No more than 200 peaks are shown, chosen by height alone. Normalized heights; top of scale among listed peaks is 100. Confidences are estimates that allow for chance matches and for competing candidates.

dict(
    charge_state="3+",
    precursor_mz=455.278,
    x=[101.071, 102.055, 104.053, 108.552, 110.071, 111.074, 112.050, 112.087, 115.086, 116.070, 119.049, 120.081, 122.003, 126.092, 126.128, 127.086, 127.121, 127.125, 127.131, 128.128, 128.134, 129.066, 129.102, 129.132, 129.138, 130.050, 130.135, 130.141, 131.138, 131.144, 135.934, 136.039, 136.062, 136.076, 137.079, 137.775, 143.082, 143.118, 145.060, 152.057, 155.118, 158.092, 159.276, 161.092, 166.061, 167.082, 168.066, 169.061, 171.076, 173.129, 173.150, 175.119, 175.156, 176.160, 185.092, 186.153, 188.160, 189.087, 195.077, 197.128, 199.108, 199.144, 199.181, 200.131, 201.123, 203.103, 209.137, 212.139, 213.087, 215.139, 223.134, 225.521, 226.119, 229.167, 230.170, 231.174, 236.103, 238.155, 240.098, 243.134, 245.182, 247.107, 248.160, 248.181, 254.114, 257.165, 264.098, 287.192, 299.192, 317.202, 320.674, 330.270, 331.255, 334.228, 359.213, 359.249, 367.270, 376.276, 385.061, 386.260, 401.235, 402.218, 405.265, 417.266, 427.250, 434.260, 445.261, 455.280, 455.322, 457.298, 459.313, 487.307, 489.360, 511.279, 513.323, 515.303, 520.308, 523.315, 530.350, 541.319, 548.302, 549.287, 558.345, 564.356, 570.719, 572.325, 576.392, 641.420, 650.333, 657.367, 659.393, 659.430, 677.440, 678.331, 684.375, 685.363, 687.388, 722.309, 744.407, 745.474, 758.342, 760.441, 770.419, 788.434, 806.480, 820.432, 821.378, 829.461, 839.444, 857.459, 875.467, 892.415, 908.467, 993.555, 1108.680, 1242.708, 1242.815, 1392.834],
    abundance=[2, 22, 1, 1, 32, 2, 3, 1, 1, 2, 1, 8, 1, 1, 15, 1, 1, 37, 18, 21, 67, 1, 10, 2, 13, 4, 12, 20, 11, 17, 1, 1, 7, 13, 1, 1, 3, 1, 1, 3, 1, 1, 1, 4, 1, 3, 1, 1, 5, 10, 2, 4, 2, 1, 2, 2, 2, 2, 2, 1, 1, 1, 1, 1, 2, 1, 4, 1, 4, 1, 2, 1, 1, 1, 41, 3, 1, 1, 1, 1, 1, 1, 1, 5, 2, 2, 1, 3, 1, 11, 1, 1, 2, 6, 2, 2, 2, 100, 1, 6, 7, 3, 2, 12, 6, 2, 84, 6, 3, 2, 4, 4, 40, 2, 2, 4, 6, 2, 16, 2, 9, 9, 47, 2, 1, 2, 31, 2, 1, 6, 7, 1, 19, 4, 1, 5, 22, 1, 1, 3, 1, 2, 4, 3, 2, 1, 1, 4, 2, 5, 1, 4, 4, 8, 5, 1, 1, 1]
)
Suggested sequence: [+229.1629]-SQLETSLK[+229.1629]
Confidence in the match: 0.99
Close rivals: nothing close
Molecular formula: C54[13C]8H108N12[15N]2O19; Calculated monoisotopic mass: 1362.8124 Da; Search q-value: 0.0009; Neutral mass: 1362.812 Da
Peak assignments:
* 376.276 = y1
* 445.261 = b2
* 128.134 = reporter
* 558.345 = b3
* 230.170 = whole tag
* 489.360 = y2
* 127.125 = reporter
* 576.392 = y3
* 687.388 = b4
* 102.055 = imm(E)
* 128.128 = reporter
* 130.141 = reporter
* 677.440 = y4
* 127.131 = reporter
* 131.144 = reporter
* 530.350 = a3
* 126.128 = reporter
* 129.138 = reporter
* 417.266 = a2
* 130.135 = reporter
* 317.202 = b1
* 131.138 = reporter
* 173.129 = internal SL-CO
* 659.393 = a4
* 455.280 = parent 3+
* 427.250 = b2-H2O
* 171.076 = internal TS-H2O
* 857.459 = b6-H2O
* 161.092 = internal TS-CO
* 770.419 = b5-H2O
* 788.434 = b5
* 231.174 = whole tag M+1
* 189.087 = internal TS
* 541.319 = b3-NH3
* 359.249 = y1-NH3
* 101.071 = imm(Q)
* 129.132 = reporter
* 806.480 = y5
* 201.123 = internal SL
* 760.441 = a5
* 243.134 = internal LE
* 215.139 = internal LE-CO
* 245.182 = y2 2+
* 875.467 = b6
* 127.121 = reporter
* 659.430 = y4-H2O

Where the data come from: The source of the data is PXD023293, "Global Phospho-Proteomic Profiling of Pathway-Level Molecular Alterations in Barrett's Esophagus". The sample was taken from Homo sapiens. Recorded for this sample: material: esophageal biopsy; multiplexed: Barrett's esophagus, paired adjacent normal and non-Barrett's control biopsies. Cleavage enzyme: trypsin. Instrument | Q Exactive HF-X. Fragments with a clear isotope pattern were recalculated as singly charged ions.